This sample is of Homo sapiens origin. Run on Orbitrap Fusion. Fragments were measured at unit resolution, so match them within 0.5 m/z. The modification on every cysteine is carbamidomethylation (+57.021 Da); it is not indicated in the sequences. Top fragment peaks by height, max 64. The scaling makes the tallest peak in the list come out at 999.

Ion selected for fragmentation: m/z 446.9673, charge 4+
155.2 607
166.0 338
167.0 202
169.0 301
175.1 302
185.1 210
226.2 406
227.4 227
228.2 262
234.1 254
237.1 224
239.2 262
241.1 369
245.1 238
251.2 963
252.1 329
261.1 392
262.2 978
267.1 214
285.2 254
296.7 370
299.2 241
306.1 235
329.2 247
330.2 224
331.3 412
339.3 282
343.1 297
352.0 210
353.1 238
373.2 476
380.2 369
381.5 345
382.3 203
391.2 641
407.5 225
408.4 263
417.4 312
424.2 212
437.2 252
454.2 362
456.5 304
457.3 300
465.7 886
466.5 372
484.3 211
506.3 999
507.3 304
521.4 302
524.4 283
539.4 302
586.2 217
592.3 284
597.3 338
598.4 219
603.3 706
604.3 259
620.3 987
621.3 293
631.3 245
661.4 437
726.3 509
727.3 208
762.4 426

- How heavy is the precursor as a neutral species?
  Subtract 1.00728 from the m/z and multiply the result by 4: 1783.840 Da.

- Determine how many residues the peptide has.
  16 residues long.

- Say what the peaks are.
  y1 at 155.2; y2 at 226.2; b2 at 251.2; b5++ at 299.2; y3 at 339.3; b3 at 380.2; y8-H2O++ at 408.4; y8++ at 417.4; b4 at 437.2; y9++ at 465.7; y5 at 524.4; b5 at 597.3; b11++ at 631.3; y6 at 661.4; b6 at 726.3; b6 iso1 at 727.3; y7 at 762.4

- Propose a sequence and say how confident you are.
  1. IHEGCEEPATHNALAK(+8.01): secure, 99%

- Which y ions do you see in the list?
  y1, y2, y3, y5, y6, y7, y8 and y9.

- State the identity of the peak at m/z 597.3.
  At m/z 597.3 the ion is b5, which denotes the first 5 residues (IHEGC), charge 1+.

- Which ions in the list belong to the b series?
  b2, b3, b4, b5, b6 and b11.